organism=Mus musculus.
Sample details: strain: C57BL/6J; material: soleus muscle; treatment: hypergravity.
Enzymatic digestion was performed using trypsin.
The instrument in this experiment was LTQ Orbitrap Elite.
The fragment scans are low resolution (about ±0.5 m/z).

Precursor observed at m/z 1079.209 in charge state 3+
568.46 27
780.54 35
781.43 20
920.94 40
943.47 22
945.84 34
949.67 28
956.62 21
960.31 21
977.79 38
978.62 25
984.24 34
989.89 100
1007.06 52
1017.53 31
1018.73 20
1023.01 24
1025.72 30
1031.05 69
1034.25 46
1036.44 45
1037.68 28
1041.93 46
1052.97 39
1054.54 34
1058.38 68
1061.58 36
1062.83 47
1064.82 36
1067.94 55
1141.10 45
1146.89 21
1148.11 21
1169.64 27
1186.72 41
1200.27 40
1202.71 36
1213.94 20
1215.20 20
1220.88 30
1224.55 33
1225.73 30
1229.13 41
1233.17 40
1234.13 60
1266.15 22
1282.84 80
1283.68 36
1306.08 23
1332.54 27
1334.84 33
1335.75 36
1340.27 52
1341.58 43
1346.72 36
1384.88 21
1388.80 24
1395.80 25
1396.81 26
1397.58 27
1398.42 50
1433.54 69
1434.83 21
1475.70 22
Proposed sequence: LGVTADDVK(cam)NVIIWGNHSSTQYPDVNHAK
Est. probability: 35%
Peak identities: {"y5": 568.46, "y7": 780.54, "y7 M+1": 781.43, "y16++": 920.94, "y8": 943.47, "b17++": 945.84, "b9": 956.62, "y17++": 977.79, "b27+++": 1007.06, "y18++": 1034.25, "b21++": 1146.89, "b11": 1169.64, "y21++": 1233.17, "y22++ or b12": 1282.84, "b24++": 1334.84, "y23++": 1340.27, "y12": 1346.72, "y24-H2O++": 1388.80, "b13": 1395.80, "b13 M+1": 1396.81, "y24++": 1397.58, "y25++": 1433.54}